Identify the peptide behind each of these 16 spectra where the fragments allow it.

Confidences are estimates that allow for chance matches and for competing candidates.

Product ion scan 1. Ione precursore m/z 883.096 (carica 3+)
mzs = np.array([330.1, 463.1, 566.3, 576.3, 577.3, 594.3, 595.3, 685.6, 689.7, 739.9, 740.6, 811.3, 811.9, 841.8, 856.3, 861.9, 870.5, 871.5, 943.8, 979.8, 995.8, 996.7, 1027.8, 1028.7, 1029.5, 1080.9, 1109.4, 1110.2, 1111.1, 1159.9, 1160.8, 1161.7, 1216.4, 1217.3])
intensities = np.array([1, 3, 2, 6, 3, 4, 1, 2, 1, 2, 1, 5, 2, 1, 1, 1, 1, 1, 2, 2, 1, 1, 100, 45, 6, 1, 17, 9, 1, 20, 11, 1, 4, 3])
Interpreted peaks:
ion	m/z
a5	566.3
b5-H2O	576.3
b5-H2O iso1	577.3
b5	594.3
b5 iso1	595.3
y19³⁺	739.9
y21³⁺	811.3
y16²⁺	943.8
y18²⁺	1027.8
y19²⁺	1109.4
y20²⁺	1159.9
y21²⁺	1216.4
Peptide: TDITYPAGFM[Carbamidomethyl]DVISIDKTGENFR 15%; or TDITYPAGFMD[Carbamidomethyl]VISIDKTGENFR 10%; or TDITYPAGFMDVISIDK[Carbamidomethyl]TGENFR 5%
Precursor neutral mass: 2646.266 Da

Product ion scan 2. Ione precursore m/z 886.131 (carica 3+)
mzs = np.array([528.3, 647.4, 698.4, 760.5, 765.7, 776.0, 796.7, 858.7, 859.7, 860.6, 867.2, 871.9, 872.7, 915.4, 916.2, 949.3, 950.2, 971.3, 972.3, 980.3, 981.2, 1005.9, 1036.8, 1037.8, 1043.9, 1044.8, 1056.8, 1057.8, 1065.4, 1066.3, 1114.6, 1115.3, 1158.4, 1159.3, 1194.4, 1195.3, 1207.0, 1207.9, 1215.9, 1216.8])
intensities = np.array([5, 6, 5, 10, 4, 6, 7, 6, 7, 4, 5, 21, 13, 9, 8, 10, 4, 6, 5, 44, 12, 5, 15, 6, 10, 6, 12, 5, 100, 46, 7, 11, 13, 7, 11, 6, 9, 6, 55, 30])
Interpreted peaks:
ion	m/z
b5	528.3
y6	647.4
b7	698.4
y7	760.5
y8	859.7
y8 iso1	860.6
y16²⁺	915.4
b17²⁺	949.3
y17²⁺	980.3
b18²⁺	1005.9
y18²⁺	1036.8
y19²⁺	1065.4
y20²⁺	1114.6
y21²⁺	1158.4
y22²⁺	1215.9
Peptide: ILDSVGIEADDDRLNK[Carbamyl]VISELNGK 35%
Precursor neutral mass: 2655.371 Da

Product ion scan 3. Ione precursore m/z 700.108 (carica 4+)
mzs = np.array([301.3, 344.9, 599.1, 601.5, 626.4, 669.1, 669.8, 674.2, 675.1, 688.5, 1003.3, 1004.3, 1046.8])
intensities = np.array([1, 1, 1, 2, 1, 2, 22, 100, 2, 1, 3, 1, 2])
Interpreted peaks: none made
Peptide: [Carbamidomethyl]-ITGMLLEIDNSELLHMLESPESLR 15%; or ITGM[Carbamidomethyl]LLEIDNSELLHMLESPESLR 5%; or ITGMLLEIDNSELLHM[Carbamidomethyl]LESPESLR 5%
Precursor neutral mass: 2796.403 Da

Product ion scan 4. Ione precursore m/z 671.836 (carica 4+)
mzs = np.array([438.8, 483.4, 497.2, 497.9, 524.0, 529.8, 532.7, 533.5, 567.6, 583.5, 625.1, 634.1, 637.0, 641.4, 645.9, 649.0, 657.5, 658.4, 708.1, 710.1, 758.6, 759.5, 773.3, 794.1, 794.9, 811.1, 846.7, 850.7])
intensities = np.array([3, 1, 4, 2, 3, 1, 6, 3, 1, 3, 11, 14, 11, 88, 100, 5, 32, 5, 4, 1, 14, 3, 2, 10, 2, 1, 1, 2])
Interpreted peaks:
ion	m/z
b9²⁺	497.2
b10²⁺	532.7
b11²⁺	583.5
b12-H2O²⁺	625.1
b12²⁺	634.1
Peptide: GHNGWVTQIATTPQFPDM[Carbamidomethyl]ILSASR 20%; or GHNGWVTQIATTPQFPD[Carbamidomethyl]MILSASR 15%
Precursor neutral mass: 2683.315 Da

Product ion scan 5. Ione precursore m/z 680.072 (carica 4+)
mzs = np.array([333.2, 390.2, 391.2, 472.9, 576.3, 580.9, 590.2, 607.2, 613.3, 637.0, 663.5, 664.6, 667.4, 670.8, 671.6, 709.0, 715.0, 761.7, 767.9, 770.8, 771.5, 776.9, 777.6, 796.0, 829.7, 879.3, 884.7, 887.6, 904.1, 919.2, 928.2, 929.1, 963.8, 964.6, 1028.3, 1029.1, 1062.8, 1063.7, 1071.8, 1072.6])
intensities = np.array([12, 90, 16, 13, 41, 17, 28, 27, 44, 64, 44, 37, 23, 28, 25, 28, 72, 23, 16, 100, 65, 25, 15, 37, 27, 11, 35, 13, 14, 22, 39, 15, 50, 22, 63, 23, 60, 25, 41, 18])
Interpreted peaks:
ion	m/z
y3	333.2
y4	390.2
y4 iso1	391.2
b8²⁺	472.9
y5	576.3
b10²⁺	580.9
b16³⁺ or y11²⁺	590.2
y6	663.5
b20³⁺	715.0
b21³⁺	776.9
b22³⁺	796.0
b23³⁺	829.7
b16²⁺	884.7
y17²⁺	887.6
b17-H2O²⁺	919.2
b17²⁺	928.2
b18²⁺	963.8
b19²⁺	1028.3
b20²⁺	1071.8
Peptide: N[Deamidated]NRQPYAVSELAGHQTSAESWGTGR 60%; or NN[Deamidated]RQPYAVSELAGHQTSAESWGTGR 25%; or NNRQ[Deamidated]PYAVSELAGHQTSAESWGTGR 10%
Precursor neutral mass: 2716.259 Da

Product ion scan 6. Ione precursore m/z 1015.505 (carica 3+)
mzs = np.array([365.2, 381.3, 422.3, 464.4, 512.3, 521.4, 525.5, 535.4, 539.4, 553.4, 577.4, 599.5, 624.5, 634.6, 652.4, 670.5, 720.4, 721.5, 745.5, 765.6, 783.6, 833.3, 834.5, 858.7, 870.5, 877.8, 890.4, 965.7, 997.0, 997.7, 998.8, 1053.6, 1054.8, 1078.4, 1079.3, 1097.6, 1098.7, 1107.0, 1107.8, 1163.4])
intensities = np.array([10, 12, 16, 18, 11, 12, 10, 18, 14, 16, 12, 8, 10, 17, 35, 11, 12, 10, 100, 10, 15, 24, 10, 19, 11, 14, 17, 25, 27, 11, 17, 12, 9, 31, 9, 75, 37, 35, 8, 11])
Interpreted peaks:
ion	m/z
b6	720.4
b7	833.3
b7 iso1	834.5
b8	890.4
b18-H2O²⁺	965.7
y18²⁺	997.0
b9	1053.6
b9 iso1	1054.8
y19²⁺	1078.4
y9	1097.6
y9 iso1	1098.7
y20²⁺	1107.0
y21²⁺	1163.4
Peptide: [Carbamyl]-EIAEAYLGYPVTNAVITVPAYFNDSQR 35%
Precursor neutral mass: 3043.493 Da

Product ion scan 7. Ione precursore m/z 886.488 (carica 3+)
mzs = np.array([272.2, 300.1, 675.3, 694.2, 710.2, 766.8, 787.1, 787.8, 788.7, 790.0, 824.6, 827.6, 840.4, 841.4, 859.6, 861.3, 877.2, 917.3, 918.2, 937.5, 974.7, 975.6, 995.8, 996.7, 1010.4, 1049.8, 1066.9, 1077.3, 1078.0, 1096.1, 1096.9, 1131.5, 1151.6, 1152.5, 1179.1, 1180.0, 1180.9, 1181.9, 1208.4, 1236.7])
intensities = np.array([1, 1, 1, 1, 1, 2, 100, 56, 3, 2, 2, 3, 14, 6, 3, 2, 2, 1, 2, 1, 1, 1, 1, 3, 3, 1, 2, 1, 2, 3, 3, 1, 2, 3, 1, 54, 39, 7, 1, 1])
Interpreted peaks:
ion	m/z
y22³⁺	787.1
b8	824.6
y8	827.6
b15²⁺	859.6
y20²⁺	1096.1
y22²⁺	1180.0
Peptide: WLPAGDALLQM[Carbamidomethyl]ITIHLPSPVTAQK 25%; or WLPAGDALLQMITIH[Carbamidomethyl]LPSPVTAQK 10%
Precursor neutral mass: 2656.442 Da

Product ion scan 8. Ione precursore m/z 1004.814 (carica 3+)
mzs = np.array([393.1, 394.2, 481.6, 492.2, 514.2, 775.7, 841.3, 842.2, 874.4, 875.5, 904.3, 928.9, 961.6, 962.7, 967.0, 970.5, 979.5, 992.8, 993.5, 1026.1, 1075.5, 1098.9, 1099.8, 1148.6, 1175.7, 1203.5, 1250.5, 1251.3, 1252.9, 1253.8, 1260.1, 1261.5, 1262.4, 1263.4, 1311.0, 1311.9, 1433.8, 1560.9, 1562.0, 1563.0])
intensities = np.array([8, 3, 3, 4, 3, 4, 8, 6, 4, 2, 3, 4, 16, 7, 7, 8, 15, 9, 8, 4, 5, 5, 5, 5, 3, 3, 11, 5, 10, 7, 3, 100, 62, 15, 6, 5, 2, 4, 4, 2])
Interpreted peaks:
ion	m/z
b3	393.1
b3 iso1	394.2
b4	492.2
y23³⁺	874.4
b8	904.3
y8	961.6
y8 iso1	962.7
y10	1175.7
b11	1203.5
y22²⁺	1261.5
y23²⁺	1311.0
b25²⁺	1433.8
Peptide: DNYVPEVSALDQEIIEVDPDTKEMLK plus a sodium ion in place of a proton (+21.982 Da), site not determined 40%
Precursor neutral mass: 3011.420 Da

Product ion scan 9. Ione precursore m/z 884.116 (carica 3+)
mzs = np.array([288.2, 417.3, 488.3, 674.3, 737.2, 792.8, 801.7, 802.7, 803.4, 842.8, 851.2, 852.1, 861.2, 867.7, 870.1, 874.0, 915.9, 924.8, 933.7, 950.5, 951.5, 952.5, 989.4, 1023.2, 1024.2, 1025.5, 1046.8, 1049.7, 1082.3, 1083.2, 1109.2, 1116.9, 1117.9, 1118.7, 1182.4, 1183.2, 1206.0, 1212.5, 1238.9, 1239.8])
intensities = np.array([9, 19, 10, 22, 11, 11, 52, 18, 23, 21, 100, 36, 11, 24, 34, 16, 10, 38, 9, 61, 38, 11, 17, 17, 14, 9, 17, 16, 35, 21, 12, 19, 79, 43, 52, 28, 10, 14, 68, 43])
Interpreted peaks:
ion	m/z
y2	288.2
y3	417.3
y4 or b4	488.3
y6	674.3
b12²⁺	737.2
b13²⁺	801.7
y7	803.4
b14²⁺	851.2
b15²⁺	924.8
y8	950.5
y8 iso1	951.5
b16²⁺	989.4
b17²⁺	1046.8
y9	1049.7
y18²⁺ or b18²⁺	1082.3
b19²⁺	1117.9
b20²⁺	1182.4
y20²⁺	1212.5
b21²⁺	1238.9
Peptide: NLPYKVTQDELK[Carbamyl]EVFEDAAEIR 50%; or NLPYK[Carbamyl]VTQDELKEVFEDAAEIR 20%; or [Carbamyl]-NLPYKVTQDELKEVFEDAAEIR 15%
Precursor neutral mass: 2649.326 Da

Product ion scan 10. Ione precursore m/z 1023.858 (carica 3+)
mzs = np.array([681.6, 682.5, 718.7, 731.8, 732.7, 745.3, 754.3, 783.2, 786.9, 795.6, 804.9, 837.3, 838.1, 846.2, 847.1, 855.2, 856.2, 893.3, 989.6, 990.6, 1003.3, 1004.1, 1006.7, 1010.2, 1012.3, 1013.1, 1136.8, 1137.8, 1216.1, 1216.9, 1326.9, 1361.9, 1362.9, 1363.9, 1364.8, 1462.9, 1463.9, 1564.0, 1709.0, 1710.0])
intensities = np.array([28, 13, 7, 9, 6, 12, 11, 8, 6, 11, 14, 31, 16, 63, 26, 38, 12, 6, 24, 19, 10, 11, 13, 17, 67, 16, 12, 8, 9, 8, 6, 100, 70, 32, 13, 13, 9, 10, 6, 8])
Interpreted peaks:
ion	m/z
y12²⁺	681.6
b13²⁺	718.7
b14²⁺	754.3
b15-H2O²⁺	795.6
b15²⁺	804.9
b16-H2O²⁺	846.2
b16²⁺	855.2
y9	989.6
y9 iso1	990.6
y10	1136.8
y10 iso1	1137.8
y12	1361.9
y12 iso1	1362.9
y13	1462.9
y13 iso1	1463.9
y14	1564.0
b16	1709.0
b16 iso1	1710.0
Peptide: [Carbamyl]-GTLKGHNGWVTQIATTPQFPDMILSASR 35%
Precursor neutral mass: 3068.552 Da

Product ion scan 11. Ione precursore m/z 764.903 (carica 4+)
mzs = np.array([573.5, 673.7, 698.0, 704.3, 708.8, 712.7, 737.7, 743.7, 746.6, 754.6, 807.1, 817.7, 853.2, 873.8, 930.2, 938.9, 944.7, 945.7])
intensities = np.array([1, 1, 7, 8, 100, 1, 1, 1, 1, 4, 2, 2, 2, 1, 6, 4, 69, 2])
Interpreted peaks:
ion	m/z
y13²⁺	817.7
Peptide: [Carbamyl]-LIPDSIGKDIEKAC[Carbamidomethyl]QSIYPLHDVFVR 15%; or LIPDSIGKDIEK[Carbamyl]AC[Carbamidomethyl]QSIYPLHDVFVR 15%; or LIPDSIGK[Carbamyl]DIEKAC[Carbamidomethyl]QSIYPLHDVFVR 10%
Precursor neutral mass: 3055.583 Da

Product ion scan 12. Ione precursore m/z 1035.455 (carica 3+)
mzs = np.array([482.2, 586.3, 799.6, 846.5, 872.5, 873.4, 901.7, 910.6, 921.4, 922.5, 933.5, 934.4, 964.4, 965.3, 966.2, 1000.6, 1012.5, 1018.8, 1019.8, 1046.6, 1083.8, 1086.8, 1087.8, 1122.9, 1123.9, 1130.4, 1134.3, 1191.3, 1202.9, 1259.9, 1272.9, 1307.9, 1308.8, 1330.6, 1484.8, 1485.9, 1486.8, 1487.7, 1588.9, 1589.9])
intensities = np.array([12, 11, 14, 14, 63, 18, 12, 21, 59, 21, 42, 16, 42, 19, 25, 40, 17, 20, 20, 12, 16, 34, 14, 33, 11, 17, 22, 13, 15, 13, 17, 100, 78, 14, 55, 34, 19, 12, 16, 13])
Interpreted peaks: none made
Peptide: no confident match
Precursor neutral mass: 3103.343 Da

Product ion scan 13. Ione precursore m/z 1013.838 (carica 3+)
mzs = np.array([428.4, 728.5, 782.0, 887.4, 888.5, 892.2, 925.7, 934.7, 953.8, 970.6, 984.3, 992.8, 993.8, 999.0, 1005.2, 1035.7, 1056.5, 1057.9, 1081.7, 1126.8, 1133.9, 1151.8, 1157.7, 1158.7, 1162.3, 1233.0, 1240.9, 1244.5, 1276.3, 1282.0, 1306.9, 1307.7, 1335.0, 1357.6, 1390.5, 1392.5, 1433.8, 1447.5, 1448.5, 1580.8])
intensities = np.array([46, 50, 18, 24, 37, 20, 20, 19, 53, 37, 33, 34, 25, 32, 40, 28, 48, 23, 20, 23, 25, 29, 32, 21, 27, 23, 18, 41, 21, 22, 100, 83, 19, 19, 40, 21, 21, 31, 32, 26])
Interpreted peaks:
ion	m/z
y4	428.4
y7	728.5
y27³⁺ or b8-H2O	970.6
b17²⁺	992.8
y11	1056.5
y21-H2O²⁺	1081.7
y12	1157.7
y12 iso1	1158.7
y24-H2O²⁺	1276.3
b24²⁺	1306.9
y25²⁺	1335.0
b27²⁺	1447.5
Peptide: [Carbamyl]-SKIVEFLQSFDEITAMTGDGVNDAPALK 30%
Precursor neutral mass: 3038.492 Da

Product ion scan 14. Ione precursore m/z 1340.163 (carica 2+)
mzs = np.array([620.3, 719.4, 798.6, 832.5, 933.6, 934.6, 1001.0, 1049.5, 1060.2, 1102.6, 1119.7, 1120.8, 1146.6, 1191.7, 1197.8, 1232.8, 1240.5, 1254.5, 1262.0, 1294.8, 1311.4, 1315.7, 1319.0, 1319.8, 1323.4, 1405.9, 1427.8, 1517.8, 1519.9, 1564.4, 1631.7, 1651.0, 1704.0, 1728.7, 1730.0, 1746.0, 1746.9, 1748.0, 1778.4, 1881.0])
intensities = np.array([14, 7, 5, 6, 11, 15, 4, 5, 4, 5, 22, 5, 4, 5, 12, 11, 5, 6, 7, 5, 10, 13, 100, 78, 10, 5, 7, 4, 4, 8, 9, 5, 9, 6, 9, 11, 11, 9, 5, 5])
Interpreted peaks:
ion	m/z
y5	620.3
y6	719.4
y7	832.5
y8	933.6
y17²⁺	1001.0
y9-NH3	1102.6
y9	1119.7
y9 iso1	1120.8
y20²⁺	1197.8
y10	1232.8
y21²⁺	1262.0
b14-NH3	1730.0
Peptide: [Carbamyl]-NQSFC[Carbamidomethyl]PTVNLDKLWTLVSEQTR 30%; or NQSFC[Carbamidomethyl]PTVNLDK[Carbamyl]LWTLVSEQTR 5%
Precursor neutral mass: 2678.311 Da

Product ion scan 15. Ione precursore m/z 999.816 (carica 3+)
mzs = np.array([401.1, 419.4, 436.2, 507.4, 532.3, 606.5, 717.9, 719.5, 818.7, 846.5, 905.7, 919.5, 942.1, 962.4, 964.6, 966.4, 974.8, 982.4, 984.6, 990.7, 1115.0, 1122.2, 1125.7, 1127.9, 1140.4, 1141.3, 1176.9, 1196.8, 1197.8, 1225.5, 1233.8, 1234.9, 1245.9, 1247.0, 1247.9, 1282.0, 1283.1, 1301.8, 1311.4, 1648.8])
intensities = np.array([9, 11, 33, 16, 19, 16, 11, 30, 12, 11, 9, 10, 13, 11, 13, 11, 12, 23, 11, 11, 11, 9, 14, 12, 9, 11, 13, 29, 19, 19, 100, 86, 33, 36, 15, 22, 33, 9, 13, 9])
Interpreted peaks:
ion	m/z
y4-NH3	419.4
y4	436.2
y5	507.4
b5	532.3
y6	606.5
y13²⁺	717.9
y7	719.5
y8	818.7
y16²⁺	905.7
y17²⁺	962.4
y20²⁺	1127.9
b20²⁺	1140.4
y11 or y21-NH3²⁺	1176.9
b21²⁺	1196.8
y22²⁺	1233.8
b22²⁺	1245.9
b23²⁺	1282.0
y23²⁺	1283.1
Peptide: ITAFVPNDGC[Carbamidomethyl]LN[Deamidated]FIEENDEVLVAGFGR 55%; or ITAFVPNDGC[Carbamidomethyl]LNFIEEN[Deamidated]DEVLVAGFGR 15%; or ITAFVPN[Deamidated]DGC[Carbamidomethyl]LNFIEENDEVLVAGFGR 10%
Precursor neutral mass: 2996.426 Da

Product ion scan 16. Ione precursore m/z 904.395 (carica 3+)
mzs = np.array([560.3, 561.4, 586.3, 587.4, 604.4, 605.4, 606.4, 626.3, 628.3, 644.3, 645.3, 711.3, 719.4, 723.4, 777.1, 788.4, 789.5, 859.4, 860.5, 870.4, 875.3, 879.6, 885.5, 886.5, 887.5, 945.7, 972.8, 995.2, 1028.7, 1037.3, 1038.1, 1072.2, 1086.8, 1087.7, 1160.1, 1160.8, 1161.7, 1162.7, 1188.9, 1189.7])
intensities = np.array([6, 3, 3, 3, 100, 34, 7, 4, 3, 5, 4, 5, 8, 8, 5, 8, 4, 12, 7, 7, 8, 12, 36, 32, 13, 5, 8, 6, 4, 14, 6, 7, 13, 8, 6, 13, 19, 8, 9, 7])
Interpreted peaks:
ion	m/z
y5	560.3
y5 iso1	561.4
y6	723.4
y14²⁺	777.1
b17²⁺	945.7
y18²⁺	1037.3
y19²⁺	1086.8
y20²⁺	1160.1
y21²⁺ or b21-H2O²⁺	1188.9
Peptide: N[Deamidated]GYGFVEFEDSRDADDAVYELNGK 35%
Precursor neutral mass: 2710.163 Da

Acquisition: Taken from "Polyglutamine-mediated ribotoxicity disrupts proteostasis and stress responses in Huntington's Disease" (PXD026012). The study's record names Homo sapiens and Mus musculus. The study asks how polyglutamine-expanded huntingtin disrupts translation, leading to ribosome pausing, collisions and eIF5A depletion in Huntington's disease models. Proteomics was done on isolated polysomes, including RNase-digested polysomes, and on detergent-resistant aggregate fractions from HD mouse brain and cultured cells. The enzyme used for digestion was trypsin. Fragment tolerance: 0.5 m/z.